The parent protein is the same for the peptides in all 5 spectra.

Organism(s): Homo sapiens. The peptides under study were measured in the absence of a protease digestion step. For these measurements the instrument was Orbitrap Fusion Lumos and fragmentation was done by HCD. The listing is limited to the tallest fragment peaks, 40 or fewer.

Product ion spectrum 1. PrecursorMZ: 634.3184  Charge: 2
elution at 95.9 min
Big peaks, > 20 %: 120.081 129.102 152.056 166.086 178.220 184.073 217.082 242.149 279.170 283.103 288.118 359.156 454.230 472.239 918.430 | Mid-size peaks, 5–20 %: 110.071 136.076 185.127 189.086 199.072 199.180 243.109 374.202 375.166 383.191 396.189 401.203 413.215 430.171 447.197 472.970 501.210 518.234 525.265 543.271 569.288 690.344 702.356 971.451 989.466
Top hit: SEALAAFGNGALF, confident, 99%
Ions assigned: immonium F 120.081, y_1+ 166.086, int. AL 185.127, a_2+ 189.086, b_2-H2O+ 199.072, b_2+ 217.082, int. GAL 242.149, int. NGA 243.109, y_2+ 279.170, b_3+ 288.118, b_4-H2O+ 383.191, b_4+ 401.203, b_5-H2O+ 454.230, b_5+ 472.239, b_6-H2O+ 525.265, b_6+ 543.271, b_7+ 690.344, b_10+ 918.430, b_11-H2O+ 971.451, b_11+ 989.466

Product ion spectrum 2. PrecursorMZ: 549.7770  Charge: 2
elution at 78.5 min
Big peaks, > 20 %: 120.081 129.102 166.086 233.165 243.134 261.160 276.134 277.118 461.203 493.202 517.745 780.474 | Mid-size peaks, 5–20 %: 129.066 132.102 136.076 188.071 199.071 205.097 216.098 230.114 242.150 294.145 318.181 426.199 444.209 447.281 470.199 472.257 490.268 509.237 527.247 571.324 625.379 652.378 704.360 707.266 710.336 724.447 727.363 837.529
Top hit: FLAGTVDTQF, confident, 99%
Ions assigned: immonium F 120.081, int. AG 129.066, y_1+ 166.086, int. TQ 230.114, a_2+ 233.165, int. LAG 242.150, b_2+ 261.160, y_2-H2O+ 276.134, y_2-NH3+ 277.118, y_2+ 294.145, int. VDTQ 444.209, b_5-H2O+ 472.257, b_5+ 490.268, b_6-H2O+ 571.324, b_7+ 704.360, y_6+ 710.336

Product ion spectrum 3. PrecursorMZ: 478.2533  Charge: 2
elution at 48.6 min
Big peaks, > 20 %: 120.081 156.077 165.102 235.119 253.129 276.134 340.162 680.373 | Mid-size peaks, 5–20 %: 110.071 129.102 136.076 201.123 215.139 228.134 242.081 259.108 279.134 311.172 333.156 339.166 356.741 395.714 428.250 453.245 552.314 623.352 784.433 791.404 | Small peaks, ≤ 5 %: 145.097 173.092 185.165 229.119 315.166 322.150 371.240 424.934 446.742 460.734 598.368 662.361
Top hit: FQGAVISPH, confident, 99%
Ions assigned: immonium H 110.071, immonium F 120.081, y_1+ 156.077, int. IS 201.123, int. GAV 228.134, y_2-H2O+ 235.119, y_2+ 253.129, b_2-NH3+ 259.108, b_2+ 276.134, y_3-H2O+ 322.150, b_3+ 333.156, y_3+ 340.162, y_8-H2O++ 395.714, y_4+ 453.245, y_5+ 552.314, y_6+ 623.352, y_7-H2O+ 662.361, y_7+ 680.373, y_8-NH3+ 791.404

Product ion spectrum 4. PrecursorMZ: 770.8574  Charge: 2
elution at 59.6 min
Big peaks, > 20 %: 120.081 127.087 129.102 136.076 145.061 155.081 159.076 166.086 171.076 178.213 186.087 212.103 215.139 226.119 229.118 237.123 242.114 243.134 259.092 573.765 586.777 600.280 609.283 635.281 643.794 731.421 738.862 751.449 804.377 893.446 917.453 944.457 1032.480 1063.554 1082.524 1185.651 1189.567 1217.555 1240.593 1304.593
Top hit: SGEGM(ox)GIRLDNASAF, confident, 99%
Ions assigned: immonium F 120.081, b_2+ 145.061, int. AS 159.076, y_1+ 166.086, int. NA 186.087, int. LD 229.118, y_2+ 237.123, b_11++ 573.765, b_12-H2O++ 600.280, b_12++ 609.283, b_13-H2O++ 643.794, p-CH4SO++ 738.862, y_8+ 893.446, b_9+ 917.453, b_10+ 1032.480, y_10+ 1063.554, b_11-CH4SO+ 1082.524, a_12+ 1189.567, b_12+ 1217.555, b_13-CH4SO+ 1240.593, b_13+ 1304.593

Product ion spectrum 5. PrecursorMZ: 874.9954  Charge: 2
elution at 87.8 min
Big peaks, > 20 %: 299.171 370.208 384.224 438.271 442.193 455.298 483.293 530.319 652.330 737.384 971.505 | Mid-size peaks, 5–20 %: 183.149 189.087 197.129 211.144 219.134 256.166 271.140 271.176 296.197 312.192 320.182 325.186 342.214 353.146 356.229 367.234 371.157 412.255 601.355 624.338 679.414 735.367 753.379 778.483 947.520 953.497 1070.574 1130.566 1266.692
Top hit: AIAAGVPVVPGTDAPITSL, confident, 99%
Ions assigned: int. PI-CO 183.149, int. TS 189.087, int. VP 197.129, int. PI 211.144, y_2+ 219.134, b_3+ 256.166, int. VPV 296.197, int. AAGV 299.171, int. PIT 312.192, y_3+ 320.182, int. AGVP 325.186, a_5+ 356.229, int. PGTD 371.157, b_5+ 384.224, int. PGTDA 442.193, a_6+ 455.298, b_6+ 483.293, y_5+ 530.319, y_6+ 601.355, b_8+ 679.414, b_9+ 778.483, y_10-H2O+ 953.497, y_10+ 971.505, y_11+ 1070.574, y_13+ 1266.692

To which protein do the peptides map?
Pyruvate carboxylase, mitochondrial (PC, P11498).

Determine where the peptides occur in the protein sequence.
AIAAGVPVVPGTDAPITSL (159-177), SEALAAFGNGALF (222-234), SGEGMGIRLDNASAF (399-413), FQGAVISPH (413-421), FLAGTVDTQF (471-480).

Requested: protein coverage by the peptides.
Covered: 65 of 1178 residues = 6%.